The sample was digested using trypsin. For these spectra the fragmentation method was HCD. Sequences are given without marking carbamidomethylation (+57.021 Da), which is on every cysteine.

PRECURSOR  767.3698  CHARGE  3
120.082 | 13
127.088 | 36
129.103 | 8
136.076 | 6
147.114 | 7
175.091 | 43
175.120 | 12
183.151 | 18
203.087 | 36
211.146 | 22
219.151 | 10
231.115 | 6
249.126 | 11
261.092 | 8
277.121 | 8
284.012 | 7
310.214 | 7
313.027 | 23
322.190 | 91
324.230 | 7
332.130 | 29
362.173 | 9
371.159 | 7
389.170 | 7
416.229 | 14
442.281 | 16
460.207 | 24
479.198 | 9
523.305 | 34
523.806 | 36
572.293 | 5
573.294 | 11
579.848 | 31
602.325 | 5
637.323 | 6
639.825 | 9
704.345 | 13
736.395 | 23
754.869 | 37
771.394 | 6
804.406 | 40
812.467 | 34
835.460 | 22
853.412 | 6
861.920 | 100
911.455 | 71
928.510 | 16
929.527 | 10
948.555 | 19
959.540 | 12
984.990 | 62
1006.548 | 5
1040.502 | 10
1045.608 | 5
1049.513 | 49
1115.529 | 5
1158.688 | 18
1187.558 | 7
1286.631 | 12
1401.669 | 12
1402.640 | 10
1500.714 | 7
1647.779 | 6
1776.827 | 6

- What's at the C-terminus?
  Arginine, i.e. R.

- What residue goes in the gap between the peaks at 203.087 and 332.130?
  A residue mass of 129.043, that of glutamate (E), matches the observed gap of 129.043.

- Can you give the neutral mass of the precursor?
  2299.088 Da, i.e. (m/z − 1.00728) × 3.

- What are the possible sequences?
  AMEFVDVTESNARWVQDFR
Confidence in the match: 0.99

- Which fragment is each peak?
  120.082 [imm(F)] | 175.091 [a2] | 175.120 [y1] | 203.087 [b2] | 249.126 [int(EF-28)] | 261.092 [int(ME)] | 277.121 [int(EF)] | 322.190 [y2] | 332.130 [b3] | 362.173 [int(FVD)] | 479.198 [b4] | 639.825 [y10^2] | 704.345 [y11^2] | 754.869 [y12^2] | 804.406 [y13^2] | 853.412 [y14-17^2] | 861.920 [y14^2] | 911.455 [y15^2] | 984.990 [y16^2] | 1040.502 [y17-18^2] | 1049.513 [y17^2]

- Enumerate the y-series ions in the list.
  y1, y2, y10, y11, y12, y13, y14, y15, y16 and y17.

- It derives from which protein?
  Glutamine amidotransferase-like class 1 domain-containing protein 1 (GATD1, Q8NB37), residues 50 to 68.

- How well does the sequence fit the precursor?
  Against the calculated m/z of 767.3637, the error is +8.0 ppm.

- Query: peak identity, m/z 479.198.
  The peak at m/z 479.198 is b4: the first 4 residues (AMEF), charge 1+.